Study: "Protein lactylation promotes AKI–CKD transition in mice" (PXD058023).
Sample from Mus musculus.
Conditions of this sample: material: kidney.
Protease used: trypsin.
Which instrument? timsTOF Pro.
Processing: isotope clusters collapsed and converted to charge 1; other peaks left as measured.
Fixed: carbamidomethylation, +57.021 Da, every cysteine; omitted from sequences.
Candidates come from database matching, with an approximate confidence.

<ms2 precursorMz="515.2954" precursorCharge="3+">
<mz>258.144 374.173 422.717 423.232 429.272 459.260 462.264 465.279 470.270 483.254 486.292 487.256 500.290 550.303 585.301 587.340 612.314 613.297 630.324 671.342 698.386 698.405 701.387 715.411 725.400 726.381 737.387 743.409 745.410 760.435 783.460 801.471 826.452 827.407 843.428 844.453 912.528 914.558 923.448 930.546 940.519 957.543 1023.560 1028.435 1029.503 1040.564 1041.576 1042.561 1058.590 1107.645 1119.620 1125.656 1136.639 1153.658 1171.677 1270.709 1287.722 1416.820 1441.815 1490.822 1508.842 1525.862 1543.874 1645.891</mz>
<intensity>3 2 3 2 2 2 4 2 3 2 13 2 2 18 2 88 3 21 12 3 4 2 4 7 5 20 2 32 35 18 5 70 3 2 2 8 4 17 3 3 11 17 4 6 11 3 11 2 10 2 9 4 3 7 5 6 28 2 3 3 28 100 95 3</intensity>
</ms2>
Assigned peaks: 258.14 y2-H2O+, 374.17 internal-PEF, 429.27 internal-LK(hib)T, 470.27 b7-H2O++, 483.25 b4+, 486.29 y4+, 487.26 internal-PEFL, 587.34 y5+, 612.31 b5-H2O+, 613.30 b5-NH3+, 630.32 b5+, 701.39 internal-PEFLK(hib), 715.41 a6+, 725.40 b6-H2O+, 726.38 b6-NH3+, 743.41 b6+, 783.46 y6-H2O+, 801.47 y6+, 914.56 y7+, 940.52 b7-NH3+, 957.54 b7+, 1058.59 b8+, 1153.66 b9-H2O+, 1171.68 b9+, 1287.72 y10+, 1543.87 precursor+
Best match: QKPEFLK(hib)TIPEK
Confidence: 90%
Formula: C72H118N16O21 | Monoisotopic mass: 1542.8657 Da | Precursor mass error: -0.9 ppm | Bond coverage: 7 of 11 | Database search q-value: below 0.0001 | Source protein: Glutathione S-transferase Mu 1 (Gstm1, P10649) | Location: 123-134 | Taxon: Mus musculus